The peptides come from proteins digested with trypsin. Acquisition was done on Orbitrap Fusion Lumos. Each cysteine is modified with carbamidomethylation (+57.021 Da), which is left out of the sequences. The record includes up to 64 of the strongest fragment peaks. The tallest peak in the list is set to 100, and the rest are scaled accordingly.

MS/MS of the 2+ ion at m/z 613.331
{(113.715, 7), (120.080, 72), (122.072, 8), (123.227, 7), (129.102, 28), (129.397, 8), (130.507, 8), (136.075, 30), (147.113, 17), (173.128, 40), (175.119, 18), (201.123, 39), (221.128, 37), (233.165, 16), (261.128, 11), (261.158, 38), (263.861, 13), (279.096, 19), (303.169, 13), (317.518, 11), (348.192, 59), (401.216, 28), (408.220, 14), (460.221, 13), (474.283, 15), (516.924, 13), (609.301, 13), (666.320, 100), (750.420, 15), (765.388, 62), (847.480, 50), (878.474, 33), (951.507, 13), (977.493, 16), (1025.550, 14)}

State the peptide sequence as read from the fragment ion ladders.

The precursor is at m/z 613.331, its charge is 2+, and its neutral mass is 1224.647 Da.

The y series is read from the C-terminus and starts from water plus a proton (19.018):
y1 147.113: +128.095 = K
y? 261.158: +114.045 = maybe N, or G + G
y? 408.220: +147.062 = F
y? 609.301: +201.081 = perhaps N + S (order unknown)
y? 666.320: +57.019 = G
y? 765.388: +99.068 = V
y? 878.474: +113.086 = L/I
y? 1025.550: +147.076 = F
Beyond the last y ion, up to the whole peptide (MH+): 200.10 = perhaps L/I + S, or T + V (order unknown)

The b ions, taken from the N-terminus, build up from a proton (1.007):
b2 201.123: +200.116 = perhaps L/I + S, or T + V (order unknown)
b3 348.192: +147.069 = F

Sequence with mass gaps: [200.116]FLVG[201.081]F[114.045]K. I and L are not distinguished.

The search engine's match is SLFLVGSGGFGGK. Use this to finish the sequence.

SL accounts for the 200.116 gap (calc. 200.116).
SGG accounts for the 201.081 gap (calc. 201.075).
GG accounts for the 114.045 gap (calc. 114.043).
Its calculated mass is 1224.650 Da, and the precursor gives 1224.647.

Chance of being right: 0.99
What each peak is: 120.080: imm F | 129.102: y(1)-H2O | 147.113: y(1) | 173.128: a(2) | 201.123: b(2) | 261.158: y(3) | 348.192: b(3) | 408.220: y(4) | 609.301: y(7) | 666.320: y(8) | 765.388: y(9) | 878.474: y(10) | 1025.550: y(11)